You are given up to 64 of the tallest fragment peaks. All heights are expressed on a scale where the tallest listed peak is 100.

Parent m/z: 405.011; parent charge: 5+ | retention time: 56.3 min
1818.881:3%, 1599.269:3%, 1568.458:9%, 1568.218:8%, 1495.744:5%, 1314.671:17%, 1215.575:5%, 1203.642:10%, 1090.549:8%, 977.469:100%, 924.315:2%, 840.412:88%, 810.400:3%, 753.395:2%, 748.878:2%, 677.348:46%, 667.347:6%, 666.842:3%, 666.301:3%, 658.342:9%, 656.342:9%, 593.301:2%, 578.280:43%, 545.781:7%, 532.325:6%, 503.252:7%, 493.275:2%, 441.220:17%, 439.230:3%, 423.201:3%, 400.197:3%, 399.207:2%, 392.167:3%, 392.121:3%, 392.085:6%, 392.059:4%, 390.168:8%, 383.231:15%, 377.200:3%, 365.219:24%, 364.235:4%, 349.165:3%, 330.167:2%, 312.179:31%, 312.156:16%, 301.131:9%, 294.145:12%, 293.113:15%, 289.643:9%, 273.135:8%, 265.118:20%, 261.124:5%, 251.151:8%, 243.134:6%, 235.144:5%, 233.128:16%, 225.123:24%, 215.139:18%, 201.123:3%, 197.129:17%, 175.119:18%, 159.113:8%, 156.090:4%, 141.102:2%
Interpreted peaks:
175.12,y1+
312.18,y2+
441.22,y3+
578.28,y4+
289.64,y4++
677.35,y5+
840.41,y6+
977.47,y7+
1090.55,y8+
545.78,y8++
1203.64,y9+
666.84,y10++
1495.74,y11+
243.13,b2+
330.17,b3+
1314.67,y10-H2O+
225.12,b2-H2O+
312.16,b3-H2O+
215.14,a2+
197.13,internal VP
201.12,internal LS
233.13,internal PY-CO
251.15,internal LH
261.12,internal PY
265.12,internal YE-CO
273.14,internal HY-CO
293.11,internal YE
301.13,internal HY
364.24,internal LLH
390.17,internal PYE
400.20,internal HYV
493.28,internal ELLH
503.25,internal PYEL
753.40,internal PYELLH
Leading candidate: ELSVPYELLHYVHEHR, very high, 99%
PTMs: none | Chemical formula: C93H137N25O26 | Theoretical neutral mass: 2020.0167 Da | Matched intensity: 77% | Bond coverage: 13 of 15 | Neutral mass: 2020.019 Da

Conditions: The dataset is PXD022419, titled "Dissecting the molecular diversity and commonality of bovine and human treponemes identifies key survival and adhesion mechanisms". Experimental condition: organism: Treponema phagedenis; material: cell pellet. Proteolysis: trypsin. Mass spectrometer: Q Exactive.